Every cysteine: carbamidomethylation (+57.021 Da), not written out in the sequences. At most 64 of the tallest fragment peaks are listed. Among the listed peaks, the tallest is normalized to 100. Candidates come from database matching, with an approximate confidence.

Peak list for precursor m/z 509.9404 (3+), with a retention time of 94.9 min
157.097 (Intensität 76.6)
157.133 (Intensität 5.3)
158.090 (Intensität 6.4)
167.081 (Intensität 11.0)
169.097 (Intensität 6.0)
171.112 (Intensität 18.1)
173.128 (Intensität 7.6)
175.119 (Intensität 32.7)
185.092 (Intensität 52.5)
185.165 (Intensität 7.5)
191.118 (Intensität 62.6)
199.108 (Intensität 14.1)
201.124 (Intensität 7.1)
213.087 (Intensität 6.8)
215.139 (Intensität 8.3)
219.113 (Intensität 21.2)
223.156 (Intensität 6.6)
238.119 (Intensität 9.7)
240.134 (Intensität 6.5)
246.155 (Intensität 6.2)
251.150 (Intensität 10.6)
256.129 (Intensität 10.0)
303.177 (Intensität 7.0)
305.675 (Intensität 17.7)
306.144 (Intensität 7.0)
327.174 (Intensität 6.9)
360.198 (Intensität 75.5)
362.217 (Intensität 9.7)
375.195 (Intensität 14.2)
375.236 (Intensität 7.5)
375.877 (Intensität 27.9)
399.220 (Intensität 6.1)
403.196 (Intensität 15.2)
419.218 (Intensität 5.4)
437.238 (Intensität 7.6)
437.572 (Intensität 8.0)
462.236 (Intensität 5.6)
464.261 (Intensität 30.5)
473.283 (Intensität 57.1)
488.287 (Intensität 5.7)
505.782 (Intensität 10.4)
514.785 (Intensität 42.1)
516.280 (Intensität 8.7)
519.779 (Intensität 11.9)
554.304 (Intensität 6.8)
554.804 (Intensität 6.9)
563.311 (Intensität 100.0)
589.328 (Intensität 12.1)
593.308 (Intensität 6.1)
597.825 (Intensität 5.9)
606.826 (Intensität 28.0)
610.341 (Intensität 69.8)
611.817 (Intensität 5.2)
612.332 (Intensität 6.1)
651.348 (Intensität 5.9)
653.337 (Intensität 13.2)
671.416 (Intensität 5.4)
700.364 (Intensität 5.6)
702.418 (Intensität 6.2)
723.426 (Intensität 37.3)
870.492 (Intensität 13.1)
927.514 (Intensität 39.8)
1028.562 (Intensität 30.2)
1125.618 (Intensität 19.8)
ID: FAPSPTGFLHIGGAR (very strong)
Modifications: none | Calculated mass: 1526.7994 Da | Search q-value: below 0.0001 | Taxon: Ruegeria pomeroyi | Precursor neutral mass: 1526.799 Da
Peak identities: 563.31 [y11^2], 157.10 [internal PS-CO], 360.20 [y4], 610.34 [y6], 191.12 [a2], 473.28 [y5], 185.09 [internal PS], 514.79 [y10^2], 927.51 [y9], 723.43 [y7], 175.12 [y1], 464.26 [y9^2], 1028.56 [y10], 606.83 [y12^2], 219.11 [b2], 1125.62 [y11], 171.11 [internal IG], 305.68 [y6^2], 403.20 [b4], 199.11 [internal PT], 653.34 [internal PTGFLH], 870.49 [y8], 167.08 [internal PS-H2O], 251.15 [internal LH], 505.78 [y10-H2O^2], 256.13 [internal APS], 362.22 [y7^2], 238.12 [internal APS-H2O], 516.28 [internal PTGFL], 437.57 [y13^3+i], 437.24 [y13^3], 303.18 [y3], 306.14 [internal TGF], 554.80 [y11-H2O^2+i], 554.30 [y11-H2O^2], 223.16 [internal LH-CO], 158.09 [y1-NH3], 246.16 [y2], 593.31 [y6-NH3], 169.10 [internal AP], 597.83 [y12-H2O^2]

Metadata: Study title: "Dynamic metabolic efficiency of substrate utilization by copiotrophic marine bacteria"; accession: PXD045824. Organisms in this study: Alteromonas macleodii and Ruegeria pomeroyi DSS-3. Experimental condition: strain: DSS-3; material: cells; medium: acetate. The digesting enzyme was trypsin. The instrument in this experiment was Orbitrap Fusion.